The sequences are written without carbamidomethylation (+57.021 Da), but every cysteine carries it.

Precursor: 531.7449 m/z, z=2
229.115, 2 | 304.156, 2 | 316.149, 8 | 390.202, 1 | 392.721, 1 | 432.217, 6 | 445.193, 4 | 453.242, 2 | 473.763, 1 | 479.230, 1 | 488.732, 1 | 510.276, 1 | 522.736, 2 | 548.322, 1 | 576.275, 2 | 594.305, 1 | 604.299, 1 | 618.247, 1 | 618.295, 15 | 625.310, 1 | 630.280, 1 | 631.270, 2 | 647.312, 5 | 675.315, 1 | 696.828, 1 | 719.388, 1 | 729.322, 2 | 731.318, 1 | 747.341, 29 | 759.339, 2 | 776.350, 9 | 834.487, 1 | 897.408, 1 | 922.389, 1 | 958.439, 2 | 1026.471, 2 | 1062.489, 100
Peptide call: DK[+72.0211]EWQER (confidence 0.90)
Formula: C45H67N13O17
Theoretical neutral mass: 1061.4778 Da
Intensity explained: 33%
Cleavages seen: 4 of 6
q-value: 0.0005
Source protein: Protein NipSnap homolog 3B (Nipsnap3b, Q9CQE1)
Protein positions: 106-112
Organism: Mus musculus
Residues whose order the peaks leave open: D1-K2, E6-R7
Interpreted peaks:
304.16: y2
316.15: b2
432.22: y3
445.19: b3
522.74: parent-H2O 2+
618.30: y4
631.27: b4
729.32: y5-H2O
747.34: y5
759.34: b5

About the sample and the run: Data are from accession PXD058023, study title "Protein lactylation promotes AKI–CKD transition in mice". The sample analysed here came from Mus musculus. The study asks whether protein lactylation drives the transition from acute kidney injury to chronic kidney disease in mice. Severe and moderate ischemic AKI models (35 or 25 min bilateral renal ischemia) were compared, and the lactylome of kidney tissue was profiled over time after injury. The sample: material: kidney. Proteolysis was carried out with trypsin. The instrument used was timsTOF Pro. Peaks come from MaxQuant's processed lists, in which most multiply charged fragments are given as 1+.